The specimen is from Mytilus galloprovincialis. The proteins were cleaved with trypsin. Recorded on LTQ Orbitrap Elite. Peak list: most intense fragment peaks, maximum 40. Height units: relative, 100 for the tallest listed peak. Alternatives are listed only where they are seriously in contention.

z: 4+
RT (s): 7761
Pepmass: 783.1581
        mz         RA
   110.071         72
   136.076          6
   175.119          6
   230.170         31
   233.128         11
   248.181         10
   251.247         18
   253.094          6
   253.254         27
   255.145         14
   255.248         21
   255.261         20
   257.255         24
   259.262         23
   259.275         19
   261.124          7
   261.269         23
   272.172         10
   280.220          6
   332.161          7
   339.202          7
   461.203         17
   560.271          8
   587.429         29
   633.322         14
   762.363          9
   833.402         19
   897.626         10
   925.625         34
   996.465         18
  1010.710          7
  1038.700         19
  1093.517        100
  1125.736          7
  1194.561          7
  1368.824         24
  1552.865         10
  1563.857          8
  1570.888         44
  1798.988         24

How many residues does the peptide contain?
Residues: 23.

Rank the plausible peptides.
(tmt)-K(tmt)PLQLSQDSDLDHTPYAEVMMPR
Probability correct: 0.99
Other possibilities: none

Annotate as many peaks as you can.
y1 175.119; y2 272.172; y5 633.322; y6 762.363; y7 833.402; y8 996.465; y9 1093.517; y10 1194.561; b1 587.429; b4 925.625; b5 1038.700; b6 1125.736; b8 1368.824; b10 1570.888; b12 1798.988; y2-NH3 255.145; b10-H2O 1552.865; a4 897.626; a5 1010.710; internal PY-CO 233.128; internal DH 253.094; internal PY 261.124; internal PYA 332.161; internal PLQ 339.202; internal PYAE 461.203; internal PYAEV 560.271; Imm-H 110.071; Imm-Y 136.076; tag ion 230.170

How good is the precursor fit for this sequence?
Theory gives m/z 783.1583; the error is then -0.2 ppm.

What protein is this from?
Ig-like domain-containing protein (MGAL_10B057409, A0A8B6F0B7), residues 480 to 502.

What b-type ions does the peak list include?
b1, b4, b5, b6, b8, b10 and b12.